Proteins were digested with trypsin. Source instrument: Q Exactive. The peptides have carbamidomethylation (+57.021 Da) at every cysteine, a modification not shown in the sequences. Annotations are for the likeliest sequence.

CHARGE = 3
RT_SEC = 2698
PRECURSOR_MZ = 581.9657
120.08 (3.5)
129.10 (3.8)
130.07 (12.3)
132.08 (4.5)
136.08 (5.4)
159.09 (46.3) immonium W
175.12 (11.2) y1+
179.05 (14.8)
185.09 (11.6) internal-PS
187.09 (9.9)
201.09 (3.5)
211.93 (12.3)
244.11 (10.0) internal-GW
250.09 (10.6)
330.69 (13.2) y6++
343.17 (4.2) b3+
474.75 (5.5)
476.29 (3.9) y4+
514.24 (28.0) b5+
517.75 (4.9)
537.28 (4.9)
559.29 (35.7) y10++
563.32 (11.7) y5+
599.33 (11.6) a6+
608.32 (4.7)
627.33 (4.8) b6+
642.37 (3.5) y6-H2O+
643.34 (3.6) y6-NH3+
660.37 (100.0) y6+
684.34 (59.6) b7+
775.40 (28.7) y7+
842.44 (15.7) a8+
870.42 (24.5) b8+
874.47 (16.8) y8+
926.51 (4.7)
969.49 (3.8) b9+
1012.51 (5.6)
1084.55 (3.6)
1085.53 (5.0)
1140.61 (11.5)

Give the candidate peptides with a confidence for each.
RADGNIGWVDPSTVTR
Reliability: confident, 99%

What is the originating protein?
Ribosome hibernation promoting factor (yfiA, Q57FL6), residues 176 to 191.

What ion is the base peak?
m/z 660.37 is due to y6+, that is, the last 6 residues (PSTVTR), charge 1+.

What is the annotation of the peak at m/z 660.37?
The ion y6+ gives the peak at m/z 660.37; it corresponds to the last 6 residues (PSTVTR), charge 1+.